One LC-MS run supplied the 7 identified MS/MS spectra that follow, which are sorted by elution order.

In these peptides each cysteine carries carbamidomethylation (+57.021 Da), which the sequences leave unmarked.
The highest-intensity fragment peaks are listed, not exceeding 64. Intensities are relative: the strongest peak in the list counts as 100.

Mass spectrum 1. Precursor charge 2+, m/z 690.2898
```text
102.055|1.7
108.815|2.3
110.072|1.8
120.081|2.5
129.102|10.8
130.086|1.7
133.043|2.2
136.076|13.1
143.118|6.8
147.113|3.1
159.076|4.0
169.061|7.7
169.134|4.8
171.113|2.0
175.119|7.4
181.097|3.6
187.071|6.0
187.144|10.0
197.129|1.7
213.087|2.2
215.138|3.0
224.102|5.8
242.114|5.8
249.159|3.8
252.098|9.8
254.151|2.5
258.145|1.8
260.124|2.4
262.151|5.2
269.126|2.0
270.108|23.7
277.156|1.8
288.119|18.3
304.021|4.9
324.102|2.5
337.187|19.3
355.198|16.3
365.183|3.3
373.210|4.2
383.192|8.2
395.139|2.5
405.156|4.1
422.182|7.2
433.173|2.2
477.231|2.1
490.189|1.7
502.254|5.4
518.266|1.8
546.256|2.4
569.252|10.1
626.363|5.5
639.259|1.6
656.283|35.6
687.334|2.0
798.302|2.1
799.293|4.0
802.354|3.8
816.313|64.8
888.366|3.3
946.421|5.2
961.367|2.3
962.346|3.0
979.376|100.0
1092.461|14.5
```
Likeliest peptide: EGTIYCSFCSR (firm)
Fragment ions: 102.055: a1, 120.081: imm(F), 133.043: imm(C(cam)), 136.076: imm(Y), 159.076: a2, 169.061: b2-H2O, 175.119: y1, 187.071: b2, 187.144: int TI-CO, 197.129: int TI-H2O, 215.138: int TI, 249.159: int IY-CO, 260.124: a3, 262.151: y2, 270.108: b3-H2O, 277.156: int IY, 288.119: b3, 324.102: int YC, 383.192: b4-H2O, 395.139: int CSF, 405.156: y3-NH3, 422.182: y3, 490.189: y7^2+, 546.256: b5-H2O, 569.252: y4, 639.259: y5-NH3, 656.283: y5, 798.302: y6-H2O, 799.293: y6-NH3, 816.313: y6, 961.367: y7-H2O, 962.346: y7-NH3, 979.376: y7, 1092.461: y8

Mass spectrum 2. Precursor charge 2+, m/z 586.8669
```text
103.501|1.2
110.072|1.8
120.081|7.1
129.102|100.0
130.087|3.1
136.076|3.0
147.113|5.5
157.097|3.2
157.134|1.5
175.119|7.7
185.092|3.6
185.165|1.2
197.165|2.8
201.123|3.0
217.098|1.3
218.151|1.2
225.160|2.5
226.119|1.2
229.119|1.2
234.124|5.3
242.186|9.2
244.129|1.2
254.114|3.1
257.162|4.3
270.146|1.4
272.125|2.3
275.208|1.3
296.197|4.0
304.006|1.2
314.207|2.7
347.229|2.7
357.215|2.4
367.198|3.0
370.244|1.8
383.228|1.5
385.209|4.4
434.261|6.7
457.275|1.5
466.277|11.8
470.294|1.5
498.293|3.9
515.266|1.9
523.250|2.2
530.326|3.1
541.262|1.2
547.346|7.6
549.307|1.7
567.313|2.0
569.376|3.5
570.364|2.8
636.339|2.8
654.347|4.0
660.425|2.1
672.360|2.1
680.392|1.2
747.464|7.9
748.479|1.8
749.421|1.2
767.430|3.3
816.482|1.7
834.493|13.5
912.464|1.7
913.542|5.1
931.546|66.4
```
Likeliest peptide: LKPSSILSSIK (firm)
Fragment ions: 129.102: y1-H2O, 130.087: y1-NH3, 147.113: y1, 157.097: int PS-CO, 185.092: int PS, 201.123: int SI, 225.160: b2-NH3, 242.186: b2, 254.114: int PSS-H2O, 272.125: int PSS, 296.197: int SIL-H2O, 314.207: int SIL, 347.229: y3, 370.244: b7^2+, 385.209: int PSSI, 434.261: y4, 457.275: b9^2+, 466.277: y9^2+, 498.293: int PSSIL, 530.326: y10^2+, 547.346: y5, 660.425: y6, 747.464: y7, 816.482: y8-H2O, 834.493: y8, 913.542: b9, 931.546: y9

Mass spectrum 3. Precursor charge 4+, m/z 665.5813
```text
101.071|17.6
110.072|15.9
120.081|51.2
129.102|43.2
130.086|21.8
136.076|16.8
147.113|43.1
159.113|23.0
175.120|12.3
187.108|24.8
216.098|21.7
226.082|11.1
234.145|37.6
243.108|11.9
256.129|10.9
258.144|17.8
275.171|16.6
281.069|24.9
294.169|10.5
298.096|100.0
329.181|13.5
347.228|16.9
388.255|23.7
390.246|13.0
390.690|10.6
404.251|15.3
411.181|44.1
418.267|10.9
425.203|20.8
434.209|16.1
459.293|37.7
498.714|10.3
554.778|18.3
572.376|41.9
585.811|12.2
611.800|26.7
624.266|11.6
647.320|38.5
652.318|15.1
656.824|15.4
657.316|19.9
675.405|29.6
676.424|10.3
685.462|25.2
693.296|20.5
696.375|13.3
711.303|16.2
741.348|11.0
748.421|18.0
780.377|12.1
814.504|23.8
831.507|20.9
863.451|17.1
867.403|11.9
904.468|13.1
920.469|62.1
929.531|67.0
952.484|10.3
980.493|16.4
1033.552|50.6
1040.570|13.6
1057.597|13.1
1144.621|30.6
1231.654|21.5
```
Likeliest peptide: HTQEQSLQNAMGFNNQGSLAISKR (good)
Fragment ions: 101.071: imm(Q), 110.072: imm(H), 120.081: imm(F), 175.120: y1, 390.246: y3, 585.811: y11-NH3^2+, 624.266: b5, 693.296: b6-H2O, 696.375: y13^2+, 711.303: b6, 831.507: y8
Likely co-fragmented peptide: VSSQDEILALQK (2+, m/z 665.86): 147.113: y1, 187.108: b2, 275.171: y2, 388.255: y3, 459.293: y4, 572.376: y5, 685.462: y6, 814.504: y7, 929.531: y8, 1057.597: y9, 1144.621: y10, 1231.654: y11

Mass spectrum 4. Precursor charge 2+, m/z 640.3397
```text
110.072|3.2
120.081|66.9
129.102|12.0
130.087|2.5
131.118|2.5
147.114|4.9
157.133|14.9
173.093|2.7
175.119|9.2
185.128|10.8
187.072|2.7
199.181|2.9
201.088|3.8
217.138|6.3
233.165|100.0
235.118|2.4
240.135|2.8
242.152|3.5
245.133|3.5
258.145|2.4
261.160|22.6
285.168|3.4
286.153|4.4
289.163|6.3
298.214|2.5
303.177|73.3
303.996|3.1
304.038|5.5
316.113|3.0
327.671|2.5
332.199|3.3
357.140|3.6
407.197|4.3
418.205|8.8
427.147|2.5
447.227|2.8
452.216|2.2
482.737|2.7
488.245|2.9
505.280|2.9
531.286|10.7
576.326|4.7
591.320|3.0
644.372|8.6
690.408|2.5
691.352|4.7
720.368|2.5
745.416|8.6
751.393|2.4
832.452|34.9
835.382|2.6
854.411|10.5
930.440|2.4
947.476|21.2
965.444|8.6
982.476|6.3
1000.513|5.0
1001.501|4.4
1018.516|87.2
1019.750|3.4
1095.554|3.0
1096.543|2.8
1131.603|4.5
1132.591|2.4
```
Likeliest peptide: ALIQYDANMIK (good)
Fragment ions: 129.102: y1-H2O, 130.087: y1-NH3, 147.114: y1, 157.133: a2, 185.128: b2, 298.214: b3, 482.737: y8-H2O^2+, 488.245: y4-NH3, 505.280: y4, 576.326: y5, 691.352: y6, 854.411: y7, 965.444: y8-NH3, 982.476: y8, 1095.554: y9
Likely co-fragmented peptide: FIADSTLLDQR (2+, m/z 639.84): 175.119: y1, 261.160: b2, 303.177: y2, 332.199: b3, 418.205: y3, 447.227: b4, 644.372: y5, 832.452: y7, 1018.516: y9, 1131.603: y10

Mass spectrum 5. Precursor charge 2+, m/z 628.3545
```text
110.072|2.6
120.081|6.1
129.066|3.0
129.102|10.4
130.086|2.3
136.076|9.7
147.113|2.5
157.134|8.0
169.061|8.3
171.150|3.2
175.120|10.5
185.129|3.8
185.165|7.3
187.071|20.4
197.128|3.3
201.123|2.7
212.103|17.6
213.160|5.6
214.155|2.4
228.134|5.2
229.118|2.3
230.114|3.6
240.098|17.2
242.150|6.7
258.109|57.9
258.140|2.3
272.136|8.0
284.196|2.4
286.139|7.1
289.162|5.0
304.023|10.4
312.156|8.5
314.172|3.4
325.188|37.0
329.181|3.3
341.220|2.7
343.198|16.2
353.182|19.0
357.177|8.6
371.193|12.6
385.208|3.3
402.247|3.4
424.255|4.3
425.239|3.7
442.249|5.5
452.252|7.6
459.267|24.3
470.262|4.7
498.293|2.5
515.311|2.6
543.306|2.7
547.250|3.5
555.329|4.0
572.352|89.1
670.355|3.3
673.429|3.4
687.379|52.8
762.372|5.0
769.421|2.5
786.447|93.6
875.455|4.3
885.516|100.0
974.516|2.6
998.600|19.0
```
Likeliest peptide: EGAIVVDIGINR (firm)
Fragment ions: 129.066: int GA, 157.134: int AI-CO, 169.061: b2-H2O, 175.120: y1, 185.129: int AI, 185.165: int IV-CO, 187.071: b2, 201.123: int DI-CO, 213.160: int IV, 228.134: int IN, 229.118: int DI, 230.114: a3, 240.098: b3-H2O, 242.150: int GAI, 258.109: b3, 272.136: y2-NH3, 284.196: int AIV, 286.139: int DIG, 289.162: y2, 314.172: int VVD, 341.220: int GAIV, 343.198: a4, 353.182: b4-H2O, 371.193: b4, 385.208: int VDIG, 402.247: y3, 452.252: b5-H2O, 459.267: y4, 470.262: b5, 555.329: y5-NH3, 572.352: y5, 670.355: y6-NH3, 687.379: y6, 769.421: y7-NH3, 786.447: y7, 885.516: y8, 998.600: y9

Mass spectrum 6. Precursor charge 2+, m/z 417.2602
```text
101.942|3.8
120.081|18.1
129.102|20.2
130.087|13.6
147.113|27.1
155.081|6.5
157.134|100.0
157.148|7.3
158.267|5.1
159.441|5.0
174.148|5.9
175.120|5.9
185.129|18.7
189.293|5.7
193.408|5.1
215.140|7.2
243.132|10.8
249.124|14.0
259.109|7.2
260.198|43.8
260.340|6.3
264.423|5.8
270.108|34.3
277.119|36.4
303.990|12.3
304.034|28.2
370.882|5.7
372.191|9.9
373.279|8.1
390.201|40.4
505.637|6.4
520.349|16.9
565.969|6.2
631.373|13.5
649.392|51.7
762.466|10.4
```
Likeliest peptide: ALEFLLK (firm)
Fragment ions: 120.081: imm(F), 129.102: y1-H2O, 130.087: y1-NH3, 147.113: y1, 157.134: a2, 185.129: b2, 215.140: int LE-CO, 243.132: int LE, 249.124: int EF-CO, 259.109: int EF-H2O, 260.198: y2, 277.119: int EF, 372.191: int LEF-H2O, 373.279: y3, 390.201: int LEF, 520.349: y4, 631.373: y5-H2O, 649.392: y5, 762.466: y6

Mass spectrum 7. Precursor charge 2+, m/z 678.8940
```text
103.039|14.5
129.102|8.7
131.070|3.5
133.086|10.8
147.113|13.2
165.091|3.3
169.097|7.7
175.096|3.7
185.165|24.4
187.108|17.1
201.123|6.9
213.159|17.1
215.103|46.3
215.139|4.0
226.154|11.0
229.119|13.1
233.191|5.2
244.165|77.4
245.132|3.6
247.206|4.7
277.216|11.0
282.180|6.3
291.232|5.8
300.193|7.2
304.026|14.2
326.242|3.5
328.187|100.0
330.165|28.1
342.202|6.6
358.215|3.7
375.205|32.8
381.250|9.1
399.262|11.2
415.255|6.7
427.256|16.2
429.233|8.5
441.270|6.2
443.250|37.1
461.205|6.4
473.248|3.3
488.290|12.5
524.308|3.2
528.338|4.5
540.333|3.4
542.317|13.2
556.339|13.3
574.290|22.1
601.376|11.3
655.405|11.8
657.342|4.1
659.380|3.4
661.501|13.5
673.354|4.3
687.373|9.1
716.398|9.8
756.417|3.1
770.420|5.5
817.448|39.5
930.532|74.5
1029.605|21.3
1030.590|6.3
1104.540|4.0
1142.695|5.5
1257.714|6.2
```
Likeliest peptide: VDLVITDILMPK (firm)
Fragment ions: 129.102: y1-H2O, 147.113: y1, 185.165: int LV-CO, 187.108: a2, 201.123: int DL-CO, 213.159: int LV, 215.103: b2, 215.139: int IT, 226.154: y2-H2O, 229.119: int DL, 244.165: y2, 245.132: int LM, 300.193: a3, 326.242: int LVI, 328.187: b3, 330.165: int ITD, 342.202: int DIL, 358.215: int ILM, 375.205: y3, 399.262: a4, 427.256: b4, 429.233: int VITD, 441.270: int DLVI, 443.250: int ITDI, 488.290: y4, 540.333: b5, 601.376: y5, 716.398: y6, 756.417: b7, 817.448: y7, 930.532: y8, 1029.605: y9, 1142.695: y10, 1257.714: y11

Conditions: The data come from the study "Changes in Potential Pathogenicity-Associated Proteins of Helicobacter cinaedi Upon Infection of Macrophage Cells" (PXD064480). Species of origin: Helicobacter cinaedi CCUG 18818 = ATCC BAA-847. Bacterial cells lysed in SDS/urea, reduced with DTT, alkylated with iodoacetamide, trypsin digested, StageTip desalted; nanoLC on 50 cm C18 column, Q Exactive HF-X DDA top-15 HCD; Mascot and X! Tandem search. Sample details: strain: ATCC BAA-847. Proteolytic enzyme: trypsin.